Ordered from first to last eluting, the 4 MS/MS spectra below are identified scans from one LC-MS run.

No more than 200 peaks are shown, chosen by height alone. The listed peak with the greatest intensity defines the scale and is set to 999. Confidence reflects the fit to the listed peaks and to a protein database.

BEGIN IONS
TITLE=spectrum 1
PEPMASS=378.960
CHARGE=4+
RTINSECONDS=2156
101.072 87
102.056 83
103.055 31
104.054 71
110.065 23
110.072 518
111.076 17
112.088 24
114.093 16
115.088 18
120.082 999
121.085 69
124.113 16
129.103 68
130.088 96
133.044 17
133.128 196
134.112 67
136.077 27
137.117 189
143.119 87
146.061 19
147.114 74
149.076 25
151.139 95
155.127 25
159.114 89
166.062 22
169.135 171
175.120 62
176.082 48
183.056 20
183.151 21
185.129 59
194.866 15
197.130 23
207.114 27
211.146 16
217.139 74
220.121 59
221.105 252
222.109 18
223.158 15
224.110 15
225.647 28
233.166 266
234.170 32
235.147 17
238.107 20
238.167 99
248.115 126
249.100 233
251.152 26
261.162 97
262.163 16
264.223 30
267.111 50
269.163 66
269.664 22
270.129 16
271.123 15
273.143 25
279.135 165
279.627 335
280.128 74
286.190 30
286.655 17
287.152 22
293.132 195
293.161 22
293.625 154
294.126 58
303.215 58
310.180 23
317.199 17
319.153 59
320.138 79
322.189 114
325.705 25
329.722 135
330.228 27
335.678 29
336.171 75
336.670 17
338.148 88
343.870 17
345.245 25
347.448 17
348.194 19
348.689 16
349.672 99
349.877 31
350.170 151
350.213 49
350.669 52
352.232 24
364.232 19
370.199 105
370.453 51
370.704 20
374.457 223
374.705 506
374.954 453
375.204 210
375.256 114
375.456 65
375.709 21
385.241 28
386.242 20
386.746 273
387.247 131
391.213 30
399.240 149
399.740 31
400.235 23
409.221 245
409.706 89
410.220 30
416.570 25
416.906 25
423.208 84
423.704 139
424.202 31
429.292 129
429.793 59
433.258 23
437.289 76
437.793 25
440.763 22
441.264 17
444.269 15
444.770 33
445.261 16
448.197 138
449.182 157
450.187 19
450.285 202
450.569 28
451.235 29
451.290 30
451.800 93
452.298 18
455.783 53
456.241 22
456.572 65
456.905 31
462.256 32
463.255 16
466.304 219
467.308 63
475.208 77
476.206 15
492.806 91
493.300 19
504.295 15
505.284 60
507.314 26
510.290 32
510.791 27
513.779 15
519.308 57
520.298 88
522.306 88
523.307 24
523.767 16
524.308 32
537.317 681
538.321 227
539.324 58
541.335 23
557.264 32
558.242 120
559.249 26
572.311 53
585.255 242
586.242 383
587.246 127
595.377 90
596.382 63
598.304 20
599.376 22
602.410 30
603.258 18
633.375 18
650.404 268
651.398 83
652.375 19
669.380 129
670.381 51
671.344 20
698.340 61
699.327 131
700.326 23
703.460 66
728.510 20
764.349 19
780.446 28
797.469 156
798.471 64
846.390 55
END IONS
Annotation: 147.114 (y1 +K) | 303.215 (y2 +R) | 450.285 (y3 +F) | 225.647 (y3++) | 537.317 (y4 +S) | 269.163 (y4++) | 650.404 (y5 +L) | 325.705 (y5++) | 797.469 (y6 +F) | 399.240 (y6++) | 455.783 (y7++ +I) | 524.308 (y8++ +H) | 349.877 (y8+++) | 416.570 (y10+++ +AE) | 462.256 (y11+++ +H) | 456.241 (b11+++) | 129.103 (y1-H2O) | 130.088 (y1-NH3) | 286.190 (y2-NH3) | 433.258 (y3-NH3) | 519.308 (y4-H2O) | 633.375 (y5-NH3) | 780.446 (y6-NH3) | 248.115 (b2-H2O) | 249.100 (b2-NH3) | 319.153 (b3-H2O) | 320.138 (b3-NH3) | 448.197 (b4-H2O) | 449.182 (b4-NH3) | 585.255 (b5-H2O) | 586.242 (b5-NH3) | 293.132 (b5-H2O++) | 293.625 (b5-NH3++) | 698.340 (b6-H2O) | 699.327 (b6-NH3) | 349.672 (b6-H2O++) | 350.170 (b6-NH3++) | 846.390 (b7-NH3) | 423.208 (b7-H2O++) | 423.704 (b7-NH3++) | 101.072 (a1) | 374.457 (precursor-H2O++++) | 374.705 (precursor-NH3++++) | 223.158 (int. HI-CO) | 233.166 (int. IF-CO) | 251.152 (int. HI) | 261.162 (int. IF) | 267.111 (int. EH) | 338.148 (int. HAE) | 348.194 (int. FLS) | 391.213 (int. SFR) | 451.235 (int. AEHI) | 475.208 (int. HAEH) | 504.295 (int. LSFR) | 102.056 (immonium E) | 110.072 (immonium H) | 112.088 (immonium R-NH3) | 120.082 (immonium F) | 111.076 (immonium H isotope) | 121.085 (immonium F isotope) | 234.170 (int. IF-CO isotope) | 262.163 (int. IF isotope) | 269.664 (y4++ isotope) | 294.126 (b5-NH3++ isotope) | 350.669 (b6-NH3++ isotope) | 374.954 (precursor-NH3++++ isotope) | 375.204 (precursor-NH3++++ 2nd isotope) | 375.456 (precursor-NH3++++ 3rd isotope) | 399.740 (y6++ isotope) | 416.906 (y10+++ isotope) | 424.202 (b7-NH3++ isotope) | 450.187 (b4-NH3 isotope) | 451.290 (y3 isotope) | 538.321 (y4 isotope) | 539.324 (y4 2nd isotope) | 587.246 (b5-NH3 isotope) | 700.326 (b6-NH3 isotope) | 798.471 (y6 isotope)
Rank 1: QHAEHIFLSFRK [confident]
Modified residues: none
Intensity explained: 58%
Protein: Exportin-4 (XPO4, Q9C0E2)

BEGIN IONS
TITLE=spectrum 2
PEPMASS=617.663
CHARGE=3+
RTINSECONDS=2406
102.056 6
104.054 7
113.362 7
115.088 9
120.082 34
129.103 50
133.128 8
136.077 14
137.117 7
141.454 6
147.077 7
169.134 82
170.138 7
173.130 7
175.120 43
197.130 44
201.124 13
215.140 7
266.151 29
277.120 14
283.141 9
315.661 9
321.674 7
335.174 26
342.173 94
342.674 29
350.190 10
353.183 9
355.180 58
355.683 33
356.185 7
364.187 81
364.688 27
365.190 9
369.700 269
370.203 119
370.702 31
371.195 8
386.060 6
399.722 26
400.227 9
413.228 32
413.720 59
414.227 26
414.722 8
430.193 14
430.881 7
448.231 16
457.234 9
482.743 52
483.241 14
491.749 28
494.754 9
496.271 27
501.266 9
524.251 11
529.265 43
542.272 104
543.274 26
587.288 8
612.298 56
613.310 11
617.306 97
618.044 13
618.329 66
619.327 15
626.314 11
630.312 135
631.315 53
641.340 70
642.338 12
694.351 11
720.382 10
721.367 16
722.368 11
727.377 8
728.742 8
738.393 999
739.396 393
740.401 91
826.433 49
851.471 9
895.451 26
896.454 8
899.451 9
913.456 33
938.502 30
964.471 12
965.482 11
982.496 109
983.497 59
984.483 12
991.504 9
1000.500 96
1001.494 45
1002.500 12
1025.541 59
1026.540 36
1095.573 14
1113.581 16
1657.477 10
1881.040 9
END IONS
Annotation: 175.120 (y1 +R) | 413.228 (y3 +TH) | 542.272 (y4 +E) | 641.340 (y5 +V) | 738.393 (y6 +P) | 369.700 (y6++) | 851.471 (y7 +I) | 938.502 (y8 +S) | 1025.541 (y9 +S) | 430.193 (b4) | 529.265 (b5 +V) | 630.312 (b6 +T) | 315.661 (b6++) | 364.187 (b7++ +P) | 826.433 (b8 +V) | 413.720 (b8++) | 457.234 (b9++ +S) | 1000.500 (b10 +S) | 1113.581 (b11 +I) | 720.382 (y6-H2O) | 721.367 (y6-NH3) | 283.141 (b3-H2O) | 612.298 (b6-H2O) | 355.180 (b7-H2O++) | 895.451 (b9-H2O) | 448.231 (b9-H2O++) | 982.496 (b10-H2O) | 491.749 (b10-H2O++) | 1095.573 (b11-H2O) | 501.266 (a5) | 169.134 (int. PV-CO) | 173.130 (int. VT-CO) | 197.130 (int. PV) | 201.124 (int. VT) | 371.195 (int. PVSS) | 102.056 (immonium E) | 170.138 (int. PV-CO isotope) | 355.683 (b7-H2O++ isotope) | 356.185 (b7-H2O++ 2nd isotope) | 364.688 (b7++ isotope) | 365.190 (b7++ 2nd isotope) | 370.203 (y6++ isotope) | 370.702 (y6++ 2nd isotope) | 543.274 (y4 isotope) | 631.315 (b6 isotope) | 642.338 (y5 isotope) | 722.368 (y6-NH3 isotope) | 739.396 (y6 isotope) | 740.401 (y6 2nd isotope) | 896.454 (b9-H2O isotope) | 983.497 (b10-H2O isotope) | 1026.540 (y9 isotope)
Rank 1: DGKEVTPVSSIPVETHR [confident]
Modified residues: none
Intensity explained: 78%
Protein: Endoplasmic reticulum transmembrane helix translocase (ATP13A1, Q9HD20)

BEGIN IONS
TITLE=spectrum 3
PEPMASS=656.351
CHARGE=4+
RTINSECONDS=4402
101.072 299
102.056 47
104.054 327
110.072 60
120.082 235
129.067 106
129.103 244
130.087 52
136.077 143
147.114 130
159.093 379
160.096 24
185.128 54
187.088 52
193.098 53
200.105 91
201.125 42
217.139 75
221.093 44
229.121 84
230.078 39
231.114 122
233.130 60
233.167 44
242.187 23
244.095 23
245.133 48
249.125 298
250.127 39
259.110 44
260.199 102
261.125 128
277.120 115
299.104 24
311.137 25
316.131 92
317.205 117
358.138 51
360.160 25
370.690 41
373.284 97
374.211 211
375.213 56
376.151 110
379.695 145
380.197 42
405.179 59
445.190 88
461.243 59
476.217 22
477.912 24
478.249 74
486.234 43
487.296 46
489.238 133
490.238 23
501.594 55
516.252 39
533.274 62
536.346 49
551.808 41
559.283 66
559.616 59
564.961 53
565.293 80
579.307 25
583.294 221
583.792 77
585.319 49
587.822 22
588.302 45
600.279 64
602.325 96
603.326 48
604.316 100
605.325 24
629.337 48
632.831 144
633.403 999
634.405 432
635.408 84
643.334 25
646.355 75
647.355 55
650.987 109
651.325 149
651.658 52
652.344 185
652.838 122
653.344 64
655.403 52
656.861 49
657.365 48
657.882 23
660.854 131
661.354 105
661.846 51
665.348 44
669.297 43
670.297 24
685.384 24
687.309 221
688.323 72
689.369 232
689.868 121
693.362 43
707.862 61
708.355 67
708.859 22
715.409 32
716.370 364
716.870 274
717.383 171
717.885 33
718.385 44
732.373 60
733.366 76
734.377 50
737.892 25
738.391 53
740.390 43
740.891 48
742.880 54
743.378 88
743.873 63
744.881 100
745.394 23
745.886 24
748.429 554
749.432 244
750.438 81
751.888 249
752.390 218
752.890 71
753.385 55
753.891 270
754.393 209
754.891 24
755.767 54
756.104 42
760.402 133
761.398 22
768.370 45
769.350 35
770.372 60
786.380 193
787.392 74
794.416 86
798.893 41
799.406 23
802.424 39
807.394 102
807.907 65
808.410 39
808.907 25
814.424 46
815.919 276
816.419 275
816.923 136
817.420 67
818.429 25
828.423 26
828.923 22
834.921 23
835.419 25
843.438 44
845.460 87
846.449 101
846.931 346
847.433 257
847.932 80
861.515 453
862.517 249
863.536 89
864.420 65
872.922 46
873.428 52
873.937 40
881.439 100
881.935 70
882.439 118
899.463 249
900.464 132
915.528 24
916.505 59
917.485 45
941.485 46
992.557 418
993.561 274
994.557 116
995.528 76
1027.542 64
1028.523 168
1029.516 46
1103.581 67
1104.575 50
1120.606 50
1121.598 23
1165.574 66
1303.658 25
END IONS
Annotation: 147.114 (y1 +K) | 260.199 (y2 +I) | 373.284 (y3 +L) | 536.346 (y4 +Y) | 633.403 (y5 +P) | 317.205 (y5++) | 748.429 (y6 +D) | 861.515 (y7 +L) | 992.557 (y8 +M) | 1120.606 (y9 +Q) | 129.067 (b2 +AG) | 244.095 (b3 +D) | 358.138 (b4 +N) | 486.234 (b5 +K) | 600.279 (b6 +N) | 687.309 (b7 +S) | 786.380 (b8 +V) | 899.463 (b9 +L) | 587.822 (b11++ +KF) | 652.344 (b12++ +E) | 716.370 (b13++ +Q) | 477.912 (b13+++) | 751.888 (b14++ +A) | 501.594 (b14+++) | 815.919 (b15++ +Q) | 881.439 (b16++ +M) | 129.103 (y1-H2O) | 130.087 (y1-NH3) | 242.187 (y2-H2O) | 1103.581 (y9-NH3) | 551.808 (y9-H2O++) | 669.297 (b7-H2O) | 768.370 (b8-H2O) | 769.350 (b8-NH3) | 882.439 (b9-NH3) | 579.307 (b11-NH3++) | 643.334 (b12-H2O++) | 707.862 (b13-NH3++) | 742.880 (b14-H2O++) | 743.378 (b14-NH3++) | 872.922 (b16-NH3++) | 101.072 (a2) | 200.105 (int. QA) | 201.125 (int. LD-CO) | 217.139 (int. ML-CO) | 229.121 (int. LD) | 230.078 (int. DN) | 233.130 (int. PY-CO) | 245.133 (int. ML) | 249.125 (int. FE-CO) | 259.110 (int. FE-H2O) | 261.125 (int. PY) | 277.120 (int. FE) | 360.160 (int. MLD) | 374.211 (int. PYL) | 376.151 (int. DPY) | 405.179 (int. FEQ) | 476.217 (int. FEQA) | 487.296 (int. PYLI) | 489.238 (int. LDPY) | 533.274 (int. KFEQ) | 102.056 (immonium E) | 104.054 (immonium M) | 120.082 (immonium F) | 136.077 (immonium Y) | 250.127 (int. FE-CO isotope) | 375.213 (int. PYL isotope) | 490.238 (int. LDPY isotope) | 634.405 (y5 isotope) | 635.408 (y5 2nd isotope) | 670.297 (b7-H2O isotope) | 716.870 (b13++ isotope) | 743.873 (b14-NH3++ isotope) | 749.432 (y6 isotope) | 750.438 (y6 2nd isotope) | 752.390 (b14++ isotope) | 752.890 (b14++ 2nd isotope) | 753.385 (b14++ 3rd isotope) | 816.419 (b15++ isotope) | 816.923 (b15++ 2nd isotope) | 817.420 (b15++ 3rd isotope) | 862.517 (y7 isotope) | 873.428 (b16-NH3++ isotope) | 873.937 (b16-NH3++ 2nd isotope) | 881.935 (b16++ isotope) | 900.464 (b9 isotope) | 993.561 (y8 isotope) | 994.557 (y8 2nd isotope) | 1104.575 (y9-NH3 isotope)
Rank 1: AGDNKNSVLKFEQAQMLDPYLIK [confident]
Modified residues: none
Intensity explained: 59%
Protein: Anaphase-promoting complex subunit 7 (ANAPC7, Q9UJX3)

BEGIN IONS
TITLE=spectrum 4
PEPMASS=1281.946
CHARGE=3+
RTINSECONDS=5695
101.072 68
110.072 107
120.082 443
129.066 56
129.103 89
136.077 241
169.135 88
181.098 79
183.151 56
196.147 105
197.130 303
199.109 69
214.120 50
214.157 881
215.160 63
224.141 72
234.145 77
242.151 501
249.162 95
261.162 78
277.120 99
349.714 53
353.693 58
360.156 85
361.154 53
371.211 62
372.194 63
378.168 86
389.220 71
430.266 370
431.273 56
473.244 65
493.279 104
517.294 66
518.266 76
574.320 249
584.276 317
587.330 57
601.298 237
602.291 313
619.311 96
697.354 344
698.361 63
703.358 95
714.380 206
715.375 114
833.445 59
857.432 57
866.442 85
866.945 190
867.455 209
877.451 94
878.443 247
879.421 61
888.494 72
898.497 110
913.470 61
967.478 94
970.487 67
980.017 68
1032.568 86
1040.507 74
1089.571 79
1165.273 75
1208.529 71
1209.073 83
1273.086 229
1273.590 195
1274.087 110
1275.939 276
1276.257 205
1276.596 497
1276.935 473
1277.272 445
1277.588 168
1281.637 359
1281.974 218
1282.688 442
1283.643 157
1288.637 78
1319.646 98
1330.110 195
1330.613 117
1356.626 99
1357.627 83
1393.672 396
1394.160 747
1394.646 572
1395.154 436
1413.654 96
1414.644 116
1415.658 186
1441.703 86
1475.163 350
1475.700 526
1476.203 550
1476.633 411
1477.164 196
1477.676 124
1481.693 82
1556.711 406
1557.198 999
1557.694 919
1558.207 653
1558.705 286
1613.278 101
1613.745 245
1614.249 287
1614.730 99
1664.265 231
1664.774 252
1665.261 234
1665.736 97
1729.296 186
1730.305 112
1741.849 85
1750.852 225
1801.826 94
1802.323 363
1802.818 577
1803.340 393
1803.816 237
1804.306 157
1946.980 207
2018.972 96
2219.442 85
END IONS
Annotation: 234.145 (y2 +SK) | 430.266 (y4 +PV) | 517.294 (y5 +S) | 574.320 (y6 +G) | 703.358 (y7 +E) | 866.442 (y8 +Y) | 967.478 (y9 +T) | 1356.626 (y12 +PYE) | 1413.654 (y13 +G) | 1208.529 (y22++) | 1273.086 (y23++ +E) | 1393.672 (y26++ +GAL) | 1475.163 (y27++ +Y) | 1556.711 (y28++ +Y) | 1613.278 (y29++ +I) | 1801.826 (y32++ +FET) | 242.151 (b2 +QI) | 389.220 (b3 +F) | 518.266 (b4 +E) | 619.311 (b5 +T) | 1664.265 (b29++) | 129.103 (y1-H2O) | 224.141 (b2-H2O) | 371.211 (b3-H2O) | 372.194 (b3-NH3) | 601.298 (b5-H2O) | 602.291 (b5-NH3) | 714.380 (b6-H2O) | 877.451 (b7-H2O) | 878.443 (b7-NH3) | 1040.507 (b8-H2O) | 101.072 (a1) | 214.157 (a2) | 1275.939 (precursor-H2O+++) | 1276.257 (precursor-NH3+++) | 129.066 (int. GA) | 169.135 (int. PV-CO) | 197.130 (int. PV) | 261.162 (int. IF) | 277.120 (int. FE) | 360.156 (int. FET-H2O) | 378.168 (int. FET) | 120.082 (immonium F) | 136.077 (immonium Y) | 215.160 (a2 isotope) | 431.273 (y4 isotope) | 1273.590 (y23++ isotope) | 1274.087 (y23++ 2nd isotope) | 1276.596 (precursor-NH3+++ isotope) | 1276.935 (precursor-NH3+++ 2nd isotope) | 1277.272 (precursor-NH3+++ 3rd isotope) | 1357.627 (y12 isotope) | 1664.774 (b29++ isotope) | 1665.261 (b29++ 2nd isotope) | 1802.323 (y32++ isotope) | 1802.818 (y32++ 2nd isotope)
Rank 1: QIFETIYYGALEASC(+57.02)DLAKEQGPYETYEGSPVSK [confident]
Modified residues: carbamidomethylation on C15
Intensity explained: 45%
Protein: Ribonucleoside-diphosphate reductase large subunit (RRM1, P23921)

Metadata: Biological source: Homo sapiens. Sample details: extract: whole proteome; method: triplex SILAC (light/medium/heavy), basic reversed-phase fractionation, Q Exactive; silac mix: light DMSO, medium lenalidomide 1 uM, heavy lenalidomide 10 uM; fraction: 17. The proteins underwent trypsin digestion. Method used for fragmentation: HCD.